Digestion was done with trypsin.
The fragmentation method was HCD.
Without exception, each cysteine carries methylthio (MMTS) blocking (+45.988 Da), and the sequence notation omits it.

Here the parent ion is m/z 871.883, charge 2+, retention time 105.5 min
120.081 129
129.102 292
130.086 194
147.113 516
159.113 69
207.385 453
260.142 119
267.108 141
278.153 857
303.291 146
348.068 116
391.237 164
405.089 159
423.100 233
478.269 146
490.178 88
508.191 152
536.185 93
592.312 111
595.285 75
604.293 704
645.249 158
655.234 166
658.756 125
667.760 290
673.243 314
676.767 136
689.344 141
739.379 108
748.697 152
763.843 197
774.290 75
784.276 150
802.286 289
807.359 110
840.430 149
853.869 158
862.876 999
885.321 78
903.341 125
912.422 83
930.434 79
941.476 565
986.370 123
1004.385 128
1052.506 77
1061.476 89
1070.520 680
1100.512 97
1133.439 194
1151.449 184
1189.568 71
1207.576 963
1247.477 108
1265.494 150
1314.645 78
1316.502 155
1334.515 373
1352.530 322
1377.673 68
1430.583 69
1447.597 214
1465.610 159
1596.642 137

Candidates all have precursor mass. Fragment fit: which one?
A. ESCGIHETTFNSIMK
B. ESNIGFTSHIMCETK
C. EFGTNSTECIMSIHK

ESCGIHETTFNSIMK (A). How many b and y ions match? 27 for A, 4 for B and 3 for C.

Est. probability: 0.99
Labelled peaks: p-18(2+) 862.876 | y10 1207.576 | y2 278.153 | y10(2+) 604.293 | y9 1070.520 | y8 941.476 | y1 147.113 | b12-18 1334.515 | b12 1352.530 | b6 673.243 | y1-18 129.102 | b12-18(2+) 667.760 | b7 802.286 | b4 423.100 | b13-18 1447.597 | y13(2+) 763.843 | y1-17 130.086 | b10-18 1133.439 | b10 1151.449 | b6-18 655.234 | y3 391.237 | b4-18 405.089 | b13 1465.610 | a6 645.249 | a5 508.191 | b11 1265.494 | b7-18 784.276 | y7 840.430 | y4 478.269 | int. HE 267.108 | y12(2+) 689.344 | b14 1596.642 | b12(2+) 676.767 | imm. F 120.081 | b9 1004.385 | b8 903.341 | b9-18 986.370 | y2-18 260.142 | b3-18 348.068 | y5 592.312 | y14(2+) 807.359 | b11-18 1247.477 | y6 739.379 | b5 536.185 | b8-18 885.321 | y9-18 1052.506 | y10-18(2+) 595.285 | a7 774.290 | y10-18 1189.568 | y12 1377.673